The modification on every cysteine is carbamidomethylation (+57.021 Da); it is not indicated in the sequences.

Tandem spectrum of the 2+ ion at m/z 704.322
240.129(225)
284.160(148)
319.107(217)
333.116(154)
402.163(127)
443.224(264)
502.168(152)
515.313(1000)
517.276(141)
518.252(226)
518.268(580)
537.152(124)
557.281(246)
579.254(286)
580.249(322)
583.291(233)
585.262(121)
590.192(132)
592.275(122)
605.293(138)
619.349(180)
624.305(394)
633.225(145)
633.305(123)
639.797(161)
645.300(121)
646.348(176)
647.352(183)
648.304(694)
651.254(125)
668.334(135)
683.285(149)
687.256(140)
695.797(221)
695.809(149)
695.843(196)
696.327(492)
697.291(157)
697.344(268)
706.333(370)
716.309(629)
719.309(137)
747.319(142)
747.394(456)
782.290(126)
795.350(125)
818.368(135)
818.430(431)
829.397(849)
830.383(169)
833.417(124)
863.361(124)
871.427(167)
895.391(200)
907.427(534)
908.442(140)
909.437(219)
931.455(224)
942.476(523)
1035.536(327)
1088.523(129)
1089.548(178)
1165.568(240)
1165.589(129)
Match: TGCFLLCNTGHK
ID confidence: 75%
Neutral mass: 1406.629 Da
Fragment matches: 319.107 b3, 579.254 b5, 645.300 y11-NH3²⁺, 695.809 prec-NH3²⁺, 716.309 y6, 829.397 y7, 942.476 y8, 1089.548 y9

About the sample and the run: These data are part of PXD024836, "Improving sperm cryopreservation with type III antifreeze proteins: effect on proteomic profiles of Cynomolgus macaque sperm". Protease used: trypsin. Instrument of acquisition: timsTOF Pro.